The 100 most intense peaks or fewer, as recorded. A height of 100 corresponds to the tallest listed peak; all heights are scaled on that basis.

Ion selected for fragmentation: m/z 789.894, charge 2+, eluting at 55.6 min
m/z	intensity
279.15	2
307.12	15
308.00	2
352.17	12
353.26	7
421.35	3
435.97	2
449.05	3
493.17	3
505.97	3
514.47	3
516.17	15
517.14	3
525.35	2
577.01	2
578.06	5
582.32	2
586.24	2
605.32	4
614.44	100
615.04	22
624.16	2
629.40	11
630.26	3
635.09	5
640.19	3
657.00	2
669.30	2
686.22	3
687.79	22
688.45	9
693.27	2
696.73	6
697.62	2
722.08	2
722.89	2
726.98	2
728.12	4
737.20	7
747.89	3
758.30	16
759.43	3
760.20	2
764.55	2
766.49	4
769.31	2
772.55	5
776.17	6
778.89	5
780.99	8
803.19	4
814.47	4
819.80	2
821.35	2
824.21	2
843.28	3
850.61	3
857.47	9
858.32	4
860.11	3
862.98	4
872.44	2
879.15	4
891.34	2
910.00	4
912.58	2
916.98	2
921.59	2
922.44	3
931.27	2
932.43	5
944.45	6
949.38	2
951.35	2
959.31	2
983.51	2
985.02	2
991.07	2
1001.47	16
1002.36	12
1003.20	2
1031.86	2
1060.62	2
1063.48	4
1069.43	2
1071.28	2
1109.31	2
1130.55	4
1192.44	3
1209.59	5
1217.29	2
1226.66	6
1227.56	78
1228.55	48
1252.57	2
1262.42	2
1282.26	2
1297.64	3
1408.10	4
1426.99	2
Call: FGFPEGSVELYAEK(+6) (very high)
PTMs: a heavy SILAC label on K14 | Formula: C68[13C]6H105N15O23 | Explained intensity: 61% | Protein match: Small ribosomal subunit protein uS3 (Rps3, P62908) | Species: Mus musculus
Peak labels: b3 at 352.17, b4 at 449.05, y4 at 516.17, y4 isotope at 517.14, b5 at 578.06, y11++ at 614.44, y5 at 629.40, y5 isotope at 630.26, b6 at 635.09, y12++ at 687.79, y6 at 758.30, y6 isotope at 759.43, b8 at 821.35, y7 at 857.47, y7 isotope at 858.32, b9-H2O at 932.43, y8 at 944.45, y9 at 1001.47, y9 isotope at 1002.36, b10 at 1063.48, y10 at 1130.55, b11 at 1226.66, y11 at 1227.56, y11 isotope at 1228.55, b12 at 1297.64

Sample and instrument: Source organism: Mus musculus. Recorded for this sample: treatment: pulsed SILAC heavy lysine diet. The digesting enzyme was trypsin. Which fragmentation method? CID. MS2 resolution: low (0.5 m/z tolerance).